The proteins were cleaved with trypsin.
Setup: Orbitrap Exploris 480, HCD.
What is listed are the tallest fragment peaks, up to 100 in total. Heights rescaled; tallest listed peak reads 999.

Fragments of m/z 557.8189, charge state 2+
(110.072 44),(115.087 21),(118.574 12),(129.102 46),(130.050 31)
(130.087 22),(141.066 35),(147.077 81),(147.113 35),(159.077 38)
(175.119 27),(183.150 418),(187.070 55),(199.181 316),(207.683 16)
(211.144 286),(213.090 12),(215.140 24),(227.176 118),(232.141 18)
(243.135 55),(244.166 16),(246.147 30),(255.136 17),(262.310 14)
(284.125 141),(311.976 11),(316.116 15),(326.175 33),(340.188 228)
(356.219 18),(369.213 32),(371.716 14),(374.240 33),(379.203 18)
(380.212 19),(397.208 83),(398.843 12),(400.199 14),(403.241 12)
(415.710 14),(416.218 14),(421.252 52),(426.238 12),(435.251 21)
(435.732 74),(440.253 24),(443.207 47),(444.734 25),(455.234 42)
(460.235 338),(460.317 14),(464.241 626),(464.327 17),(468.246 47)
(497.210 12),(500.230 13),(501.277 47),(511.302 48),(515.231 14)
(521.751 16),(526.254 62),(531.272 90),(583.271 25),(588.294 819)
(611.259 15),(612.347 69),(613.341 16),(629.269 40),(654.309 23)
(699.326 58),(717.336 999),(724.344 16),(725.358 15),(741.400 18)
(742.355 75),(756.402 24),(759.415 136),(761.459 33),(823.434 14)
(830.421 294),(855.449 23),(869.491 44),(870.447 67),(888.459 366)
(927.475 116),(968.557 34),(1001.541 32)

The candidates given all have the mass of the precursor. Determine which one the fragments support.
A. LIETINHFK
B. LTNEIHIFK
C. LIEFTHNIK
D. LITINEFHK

C fits best.

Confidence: almost certain
Assignments:
110.072 → imm. H
129.102 → y1-H2O
130.087 → y1-NH3
147.113 → y1
199.181 → a2
227.176 → b2
356.219 → b3
374.240 → y3
380.212 → y6²⁺
435.732 → y7-H2O²⁺
444.734 → y7²⁺
500.230 → internal-FTHN
501.277 → y8²⁺
511.302 → y4
612.347 → y5
741.400 → b6
759.415 → y6
870.447 → y7-H2O
888.459 → y7
1001.541 → y8
Likely co-fragmented peptide: ADPLEGAPMGR (2+), giving y1 175.119, b2 187.070, y2 232.141, b3 284.125, b4 397.208, y4 460.235, b5 526.254, y5 531.272, b6 583.271, y6 588.294, b7 654.309, y7 717.336, y8 830.421, y9 927.475